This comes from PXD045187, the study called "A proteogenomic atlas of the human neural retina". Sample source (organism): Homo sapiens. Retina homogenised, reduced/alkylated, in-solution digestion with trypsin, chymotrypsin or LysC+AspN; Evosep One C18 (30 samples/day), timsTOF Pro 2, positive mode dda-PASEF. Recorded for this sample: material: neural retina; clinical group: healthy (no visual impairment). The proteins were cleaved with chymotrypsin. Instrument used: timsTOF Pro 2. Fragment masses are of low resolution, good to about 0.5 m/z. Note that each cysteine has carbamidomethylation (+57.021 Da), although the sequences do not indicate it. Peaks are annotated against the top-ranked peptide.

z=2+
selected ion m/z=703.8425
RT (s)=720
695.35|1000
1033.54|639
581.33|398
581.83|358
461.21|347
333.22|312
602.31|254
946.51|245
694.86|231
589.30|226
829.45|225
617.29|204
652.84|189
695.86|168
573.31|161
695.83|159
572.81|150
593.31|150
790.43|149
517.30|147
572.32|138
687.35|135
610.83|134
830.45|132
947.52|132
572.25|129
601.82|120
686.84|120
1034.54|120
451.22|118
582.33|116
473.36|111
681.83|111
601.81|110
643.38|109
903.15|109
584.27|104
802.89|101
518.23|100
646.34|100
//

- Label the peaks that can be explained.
  y2 +KW: 333.22
y6: 790.43
y8 +GV: 946.51
y9 +S: 1033.54
y9++: 517.30
y10++ +Q: 581.33
b5: 518.23
b6 +V: 617.29
a6: 589.30
b4 or y3: 461.21
p-H2O++: 694.86
y8 iso1: 947.52
y9 iso1: 1034.54

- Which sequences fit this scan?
  NMQSGVNNTKKW [firm, 99%]

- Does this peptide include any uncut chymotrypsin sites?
  Zero missed sites.

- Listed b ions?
  b5 and b6.